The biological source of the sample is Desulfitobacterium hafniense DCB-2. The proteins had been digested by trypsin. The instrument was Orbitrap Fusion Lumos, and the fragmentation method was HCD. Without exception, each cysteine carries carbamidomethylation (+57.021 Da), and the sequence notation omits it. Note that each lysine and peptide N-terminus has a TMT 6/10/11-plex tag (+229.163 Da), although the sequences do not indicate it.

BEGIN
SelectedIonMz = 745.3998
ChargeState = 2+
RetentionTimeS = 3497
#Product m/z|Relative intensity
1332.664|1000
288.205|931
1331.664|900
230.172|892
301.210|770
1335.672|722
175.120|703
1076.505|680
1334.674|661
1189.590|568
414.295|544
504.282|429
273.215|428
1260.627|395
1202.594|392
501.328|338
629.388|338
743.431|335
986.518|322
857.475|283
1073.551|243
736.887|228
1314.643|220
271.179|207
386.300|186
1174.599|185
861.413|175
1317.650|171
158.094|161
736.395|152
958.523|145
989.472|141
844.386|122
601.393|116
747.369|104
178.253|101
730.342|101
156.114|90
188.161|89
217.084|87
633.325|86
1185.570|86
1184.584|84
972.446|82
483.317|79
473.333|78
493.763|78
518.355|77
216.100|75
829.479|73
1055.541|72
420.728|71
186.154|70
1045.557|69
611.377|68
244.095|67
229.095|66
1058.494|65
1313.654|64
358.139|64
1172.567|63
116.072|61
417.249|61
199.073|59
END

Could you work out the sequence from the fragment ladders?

Neutral mass 1488.785 Da (precursor m/z 745.3998, 2+).

We read the y series from the C-terminus, starting from water plus a proton (19.018):
y1 175.120: +156.102 = R
y2 288.205: +113.085 = L/I
y3 417.249: +129.044 = E
y4 504.282: +87.033 = S
y5 633.325: +129.043 = E
y6 747.369: +114.044 = N
y7 861.413: +114.044 = N
y8 989.472: +128.059 = Q
y9 1076.505: +87.033 = S
y10 1189.590: +113.085 = L/I
Spacing between the final y ion and MH+: 300.20 = A with the terminal +229.16

b series, reading in from the N-terminus, initial value a proton (1.007):
b1 301.210: +300.203 = A with the terminal +229.16
b2 414.295: +113.085 = L/I
b3 501.328: +87.033 = S
b4 629.388: +128.060 = Q
b5 743.431: +114.043 = N
b6 857.475: +114.044 = N
b7 986.518: +129.043 = E
b8 1073.551: +87.033 = S
b9 1202.594: +129.043 = E
The whole peptide (MH+ - H2O) lies 269.19 above the last b ion, matching a gap (could be L/I + R, in either order)

So the match is ALSQNNESEIR, and its mass works out to 1488.774 Da. The mass differences alone cannot distinguish L from I.

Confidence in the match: secure
Matched peaks: 158.094 is y1-17, 175.120 is y1, 199.073 is internal ES-18, 216.100 is internal SQ, 217.084 is internal ES, 229.095 is internal NN, 230.172 is intact tag, 244.095 is internal NE, 271.179 is y2-17, 273.215 is a1, 288.205 is y2, 301.210 is b1, 358.139 is internal NNE, 386.300 is a2, 414.295 is b2, 417.249 is y3, 473.333 is a3, 483.317 is b3-18, 501.328 is b3, 504.282 is y4, 601.393 is a4, 611.377 is b4-18, 629.388 is b4, 633.325 is y5, 730.342 is y6-17, 736.395 is prec-18^2, 736.887 is prec-17^2, 743.431 is b5, 747.369 is y6, 829.479 is a6, 844.386 is y7-17, 857.475 is b6, 861.413 is y7, 958.523 is a7, 972.446 is y8-17, 986.518 is b7, 989.472 is y8, 1045.557 is a8, 1055.541 is b8-18, 1058.494 is y9-18, 1073.551 is b8, 1076.505 is y9, 1172.567 is y10-17, 1174.599 is a9, 1184.584 is b9-18, 1185.570 is b9-17, 1189.590 is y10, 1202.594 is b9